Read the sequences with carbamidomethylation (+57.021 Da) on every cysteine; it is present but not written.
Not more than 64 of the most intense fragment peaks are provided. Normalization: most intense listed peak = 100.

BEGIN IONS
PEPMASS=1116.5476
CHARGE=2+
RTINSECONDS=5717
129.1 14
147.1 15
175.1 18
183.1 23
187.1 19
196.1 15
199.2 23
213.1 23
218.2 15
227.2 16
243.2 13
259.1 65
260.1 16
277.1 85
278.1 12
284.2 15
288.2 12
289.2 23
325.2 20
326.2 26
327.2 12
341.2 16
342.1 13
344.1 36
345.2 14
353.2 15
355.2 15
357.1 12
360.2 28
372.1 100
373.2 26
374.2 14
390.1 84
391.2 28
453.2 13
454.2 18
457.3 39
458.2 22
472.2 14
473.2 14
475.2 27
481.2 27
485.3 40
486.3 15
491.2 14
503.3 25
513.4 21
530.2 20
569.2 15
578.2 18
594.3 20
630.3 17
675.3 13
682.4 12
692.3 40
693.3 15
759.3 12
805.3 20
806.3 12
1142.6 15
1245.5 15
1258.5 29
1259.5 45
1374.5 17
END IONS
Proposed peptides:
* EM(+15.99)LIADGIDPNELLNSMAAAK | 99%
Mods: oxidation on M2; Molecular formula: C94H158N24O34S2; Precursor mass error: -0.3 ppm; Bonds covered: 11 of 20; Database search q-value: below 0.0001; Neutral mass: 2231.081 Da
Annotation:
ion	m/z
b3-18	372.1
b2	277.1
b3	390.1
b2-18	259.1
b4-18	485.3
y7	692.3
b3 isotope	391.2
y4	360.2
a4	475.2
b3-18 isotope	373.2
b4	503.3
y3	289.2
y8	805.3
y6	578.2
b4-18 isotope	486.3
y7 isotope	693.3
y2	218.2
y1	147.1
y5	491.2
y5-18	473.2
y1-18	129.1
y7-17	675.3
y8 isotope	806.3

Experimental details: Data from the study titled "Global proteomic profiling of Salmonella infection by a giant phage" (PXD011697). Sample origin: Salmonella phage SPN3US. Sample conditions: material: cells; medium: M9CA medium with glucose. Proteins were proteolysed with trypsin. Spectra were acquired on Orbitrap Fusion Lumos. The fragment scans are low resolution (about ±0.5 m/z).